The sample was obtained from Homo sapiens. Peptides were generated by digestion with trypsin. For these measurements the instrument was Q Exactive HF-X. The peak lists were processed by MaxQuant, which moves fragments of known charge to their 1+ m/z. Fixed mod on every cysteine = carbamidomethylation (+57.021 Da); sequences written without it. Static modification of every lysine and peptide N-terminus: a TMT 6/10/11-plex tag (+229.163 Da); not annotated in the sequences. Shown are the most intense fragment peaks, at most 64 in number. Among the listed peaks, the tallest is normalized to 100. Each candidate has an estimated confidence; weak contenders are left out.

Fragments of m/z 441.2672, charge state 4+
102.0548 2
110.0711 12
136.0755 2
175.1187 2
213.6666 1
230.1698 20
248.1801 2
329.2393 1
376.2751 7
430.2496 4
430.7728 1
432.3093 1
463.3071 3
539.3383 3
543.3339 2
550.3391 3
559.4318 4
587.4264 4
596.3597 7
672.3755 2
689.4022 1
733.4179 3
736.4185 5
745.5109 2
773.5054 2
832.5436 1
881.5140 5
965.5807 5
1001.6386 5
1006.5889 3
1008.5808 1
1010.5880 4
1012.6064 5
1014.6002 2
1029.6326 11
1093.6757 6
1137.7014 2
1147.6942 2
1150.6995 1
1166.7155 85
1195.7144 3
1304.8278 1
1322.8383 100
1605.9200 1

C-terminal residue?
It is lysine (K).

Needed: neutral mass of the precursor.
Mass (neutral) 1761.040 Da, computed as (m/z − 1.00728) × 4.

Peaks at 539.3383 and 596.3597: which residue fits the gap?
Peak-to-peak difference 57.0214; matches glycine (G), residue mass 57.0215.

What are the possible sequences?
AELEKHGYK
Match probability: 99%

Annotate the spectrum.
102.0548: immonium E; 110.0711: immonium H; 136.0755: immonium Y; 230.1698: intact tag; 376.2751: y1; 430.2496: b2; 539.3383: y2; 543.3339: b3; 596.3597: y3; 672.3755: b4; 733.4179: y4; 1001.6386: a5; 1012.6064: b5-17; 1029.6326: b5

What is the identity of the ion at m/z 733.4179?
The peak at m/z 733.4179 comes from y4, that is, the last 4 residues (HGYK), charge 1+.

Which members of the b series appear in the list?
b2, b3, b4 and b5.